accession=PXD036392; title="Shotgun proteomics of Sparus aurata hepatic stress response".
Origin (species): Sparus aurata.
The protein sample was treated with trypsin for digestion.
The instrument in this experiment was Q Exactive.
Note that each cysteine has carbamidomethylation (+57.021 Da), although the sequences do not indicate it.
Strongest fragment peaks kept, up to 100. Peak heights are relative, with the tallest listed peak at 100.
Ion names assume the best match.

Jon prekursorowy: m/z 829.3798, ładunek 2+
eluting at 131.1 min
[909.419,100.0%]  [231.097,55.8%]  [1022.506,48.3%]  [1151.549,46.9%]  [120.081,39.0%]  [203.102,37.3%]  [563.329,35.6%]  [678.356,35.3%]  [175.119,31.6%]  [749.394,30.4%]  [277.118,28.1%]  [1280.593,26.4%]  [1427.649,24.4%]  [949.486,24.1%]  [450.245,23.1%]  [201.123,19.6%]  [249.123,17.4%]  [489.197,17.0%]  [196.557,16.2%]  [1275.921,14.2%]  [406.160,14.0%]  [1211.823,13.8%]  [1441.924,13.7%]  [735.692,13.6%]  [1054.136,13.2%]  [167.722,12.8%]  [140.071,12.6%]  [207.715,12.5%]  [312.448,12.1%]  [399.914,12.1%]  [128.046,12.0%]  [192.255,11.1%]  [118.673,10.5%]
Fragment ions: 175.119 = y1 +R, 450.245 = y3 +FQ, 563.329 = y4 +L, 678.356 = y5 +D, 749.394 = y6 +A, 909.419 = y7 +C, 1022.506 = y8 +L, 1151.549 = y9 +E, 1280.593 = y10 +E, 1427.649 = y11 +F, 231.097 = b2 +TE, 489.197 = b4-18, 203.102 = a2, 249.123 = internal-EF-28, 277.118 = internal-EF, 406.160 = internal-EFE, 120.081 = F immonium
Top candidate: TEFEELCADLFQR [99%]
Modified residues: only the fixed ones
Monoisotopic mass: 1656.7454 Da
Precursor error: -0.2 ppm
Protein match: Hypoxia up-regulated protein 1 (HYOU1, A0A671VD86)
Residues: 337-349
Species: Sparus aurata
Stretches of unproven order: T1-E2, F11-Q12